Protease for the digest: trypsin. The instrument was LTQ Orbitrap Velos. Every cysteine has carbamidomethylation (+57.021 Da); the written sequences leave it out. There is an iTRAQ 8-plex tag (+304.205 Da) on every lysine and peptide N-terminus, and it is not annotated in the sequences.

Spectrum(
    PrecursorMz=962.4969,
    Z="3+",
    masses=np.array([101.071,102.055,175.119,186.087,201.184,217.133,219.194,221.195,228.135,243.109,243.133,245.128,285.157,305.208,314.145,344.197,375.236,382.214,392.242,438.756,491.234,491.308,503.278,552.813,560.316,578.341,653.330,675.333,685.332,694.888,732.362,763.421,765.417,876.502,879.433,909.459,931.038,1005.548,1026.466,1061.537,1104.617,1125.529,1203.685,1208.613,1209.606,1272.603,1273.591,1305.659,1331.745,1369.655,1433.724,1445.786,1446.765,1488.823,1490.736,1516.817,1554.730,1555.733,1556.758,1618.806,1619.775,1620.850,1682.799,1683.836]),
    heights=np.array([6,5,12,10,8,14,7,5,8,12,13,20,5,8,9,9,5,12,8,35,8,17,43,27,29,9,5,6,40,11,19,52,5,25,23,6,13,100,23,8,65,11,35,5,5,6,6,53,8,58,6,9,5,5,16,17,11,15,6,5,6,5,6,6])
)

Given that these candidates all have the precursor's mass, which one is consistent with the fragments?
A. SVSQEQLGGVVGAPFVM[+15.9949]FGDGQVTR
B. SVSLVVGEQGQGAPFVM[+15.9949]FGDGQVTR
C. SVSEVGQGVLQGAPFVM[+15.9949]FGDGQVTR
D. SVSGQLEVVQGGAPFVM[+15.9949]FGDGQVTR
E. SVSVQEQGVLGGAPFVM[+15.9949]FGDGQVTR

The answer is D, SVSGQLEVVQGGAPFVM[+15.9949]FGDGQVTR.

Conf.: 0.99
Annotated peaks: imm. Q 101.07; imm. E 102.06; y1 175.12; int(GQ) 186.09; int(PF-28) 217.13; int(VQ) 228.14; int(QGG) 243.11; int(LE) 243.13; int(PF) 245.13; int(VQG) 285.16; int(QGGA) 314.15; int(PFV) 344.20; y3 375.24; b1 392.24; int(PFVM[+15.9949]) 491.23; b2 491.31; y5 560.32; b3 578.34; y12-64^2+ 653.33; y6 675.33; y12^2+ 685.33; y7 732.36; b5 763.42; b6 876.50; y8 879.43; b7 1005.55; y9 1026.47; y10-64 1061.54; b8 1104.62; y10 1125.53; b9 1203.69; y11 1272.60; y12-64 1305.66; b10 1331.75; y12 1369.66; b12 1445.79; a13 1488.82; y15-64 1490.74; b13 1516.82; y15 1554.73; y15 isotope 1555.73; y16 1682.80